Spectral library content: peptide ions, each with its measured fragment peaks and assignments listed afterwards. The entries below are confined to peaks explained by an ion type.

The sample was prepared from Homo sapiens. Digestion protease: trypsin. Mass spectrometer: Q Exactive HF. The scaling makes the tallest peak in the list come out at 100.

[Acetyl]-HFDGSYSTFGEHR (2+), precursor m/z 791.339
[110.071] 70 [imm(H)] / [120.081] 18 [imm(F)] / [136.076] 26 [imm(Y)] / [152.082] 100 [a1] / [175.119] 59 [y1] /
[180.077] 15 [b1] / [299.146] 17 [a2] / [309.135] 17 [b2-H2O] / [312.178] 25 [y2] / [327.144] 24 [b2] /
[833.393] 14 [y7] / [996.448] 14 [y8] / [1140.515] 40 [y10] / [1255.537] 58 [y11] / [1402.611] 31 [y12]
Est. probability: 0.85